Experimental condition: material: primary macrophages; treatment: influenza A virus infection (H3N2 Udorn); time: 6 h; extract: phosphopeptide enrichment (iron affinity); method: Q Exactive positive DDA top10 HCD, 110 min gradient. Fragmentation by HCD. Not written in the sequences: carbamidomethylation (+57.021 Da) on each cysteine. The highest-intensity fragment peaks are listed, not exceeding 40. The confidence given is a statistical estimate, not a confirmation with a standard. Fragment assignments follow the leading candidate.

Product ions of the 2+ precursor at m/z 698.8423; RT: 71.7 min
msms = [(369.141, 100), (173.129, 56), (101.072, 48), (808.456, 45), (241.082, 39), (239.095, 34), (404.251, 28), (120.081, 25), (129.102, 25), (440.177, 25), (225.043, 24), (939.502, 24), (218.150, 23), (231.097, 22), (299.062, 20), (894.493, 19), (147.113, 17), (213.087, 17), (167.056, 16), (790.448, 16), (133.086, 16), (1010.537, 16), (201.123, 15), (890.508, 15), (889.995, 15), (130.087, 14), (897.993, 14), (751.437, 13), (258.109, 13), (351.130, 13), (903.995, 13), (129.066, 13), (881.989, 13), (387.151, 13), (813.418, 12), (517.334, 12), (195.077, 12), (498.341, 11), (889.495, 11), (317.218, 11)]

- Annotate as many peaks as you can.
  147.113: y1 +K | 218.150: y2 +A | 317.218: y3 +V | 404.251: y4 +S | 517.334: y5 +L | 751.437: y7 +SF | 808.456: y8 +G | 939.502: y9 +M | 1010.537: y10 +A | 387.151: b3 +EEQ | 129.102: y1-H2O | 130.087: y1-NH3 | 201.123: y2-NH3 | 790.448: y8-H2O | 241.082: b2-H2O | 369.141: b3-H2O | 440.177: b4-H2O | 231.097: a2 | 258.109: EQ internal | 101.072: imm. Q | 120.081: imm. F

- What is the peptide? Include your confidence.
  EEQAMGSFLSVAK
Match confidence: 99%
Competing matches: n/a

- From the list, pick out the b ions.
  b3.